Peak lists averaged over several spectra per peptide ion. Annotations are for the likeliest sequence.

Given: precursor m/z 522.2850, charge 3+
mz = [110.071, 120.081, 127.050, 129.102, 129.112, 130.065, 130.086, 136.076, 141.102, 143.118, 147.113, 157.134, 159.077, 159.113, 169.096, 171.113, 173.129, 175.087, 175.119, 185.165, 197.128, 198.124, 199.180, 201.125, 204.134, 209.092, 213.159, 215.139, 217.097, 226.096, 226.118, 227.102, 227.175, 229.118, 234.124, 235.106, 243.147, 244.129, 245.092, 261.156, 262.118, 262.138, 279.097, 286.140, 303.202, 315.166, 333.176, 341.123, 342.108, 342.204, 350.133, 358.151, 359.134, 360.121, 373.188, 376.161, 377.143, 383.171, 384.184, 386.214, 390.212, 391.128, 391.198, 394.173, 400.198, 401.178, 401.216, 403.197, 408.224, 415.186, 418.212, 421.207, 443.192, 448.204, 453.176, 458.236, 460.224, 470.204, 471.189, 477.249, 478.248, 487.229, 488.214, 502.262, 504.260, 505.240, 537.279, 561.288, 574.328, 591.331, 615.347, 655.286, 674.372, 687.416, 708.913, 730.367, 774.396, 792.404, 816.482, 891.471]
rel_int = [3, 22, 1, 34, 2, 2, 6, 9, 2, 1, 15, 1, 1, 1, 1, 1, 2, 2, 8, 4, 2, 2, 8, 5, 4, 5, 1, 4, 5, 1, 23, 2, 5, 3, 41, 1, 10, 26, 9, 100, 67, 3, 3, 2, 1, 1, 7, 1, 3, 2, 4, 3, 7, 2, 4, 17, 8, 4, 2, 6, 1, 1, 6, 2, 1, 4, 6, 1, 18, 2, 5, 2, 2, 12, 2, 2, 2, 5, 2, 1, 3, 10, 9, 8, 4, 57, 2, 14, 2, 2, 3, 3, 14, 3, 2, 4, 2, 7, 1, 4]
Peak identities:
  147.113 y1 +K
  262.138 y2 +D
  333.176 y3 +A
  448.204 y4 +D
  561.288 y5 +I
  674.372 y6 +I
  478.248 b4
  591.331 b5 +L
  792.404 b8 +GSG
  891.471 b9 +V
  129.102 y1-H2O
  130.086 y1-NH3
  244.129 y2-H2O
  315.166 y3-H2O
  774.396 b8-H2O
  120.081 imm. F
Interpretation: KFMALGSGVIIDADK (0.99)
Mods: none; Formula: C70H117N17O21S; Backbone bonds with an ion: 9 of 14; Source protein: Periplasmic serine endoprotease DegP (degP, P0C0V0)

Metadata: Material from Escherichia coli was analysed. The fragments were produced by HCD.